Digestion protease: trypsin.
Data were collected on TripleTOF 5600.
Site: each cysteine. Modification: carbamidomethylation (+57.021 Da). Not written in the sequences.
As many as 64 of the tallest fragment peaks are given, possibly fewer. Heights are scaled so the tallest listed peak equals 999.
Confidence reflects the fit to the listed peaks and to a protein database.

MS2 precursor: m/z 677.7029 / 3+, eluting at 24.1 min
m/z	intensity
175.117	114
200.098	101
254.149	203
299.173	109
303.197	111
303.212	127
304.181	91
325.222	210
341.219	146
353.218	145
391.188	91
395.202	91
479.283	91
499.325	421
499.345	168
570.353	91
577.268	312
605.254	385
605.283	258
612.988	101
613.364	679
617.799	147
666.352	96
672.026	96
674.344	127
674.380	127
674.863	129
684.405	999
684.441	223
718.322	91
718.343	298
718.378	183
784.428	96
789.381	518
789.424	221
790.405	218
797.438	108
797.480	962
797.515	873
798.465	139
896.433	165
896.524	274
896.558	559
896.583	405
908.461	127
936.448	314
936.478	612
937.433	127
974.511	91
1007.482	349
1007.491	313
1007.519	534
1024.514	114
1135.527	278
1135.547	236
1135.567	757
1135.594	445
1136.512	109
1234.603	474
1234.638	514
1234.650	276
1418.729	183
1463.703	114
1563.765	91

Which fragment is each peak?
y(3) +GVK = 303.197; y(5) +PV = 499.325; y(6) +N = 613.364; y(7) +A = 684.405; y(8) +I = 797.480; y(9) +V = 896.558; b(7) = 718.343; b(8) +A = 789.381; b(8)^2 = 395.202; b(9) +F = 936.448; b(10) +A = 1007.491; b(11) +Q = 1135.547; b(12) +V = 1234.638; b(13)^2 +I = 674.344; b(14) +A = 1418.729; a(9) = 908.461; precursor-NH3^3 = 672.026; internal PVG = 254.149; internal AQV = 299.173; internal QVI = 341.219; internal PVGV = 353.218

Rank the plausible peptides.
[Gln->pyro-Glu]-QIDGAHIAFAQVIANPVGVK, 0.99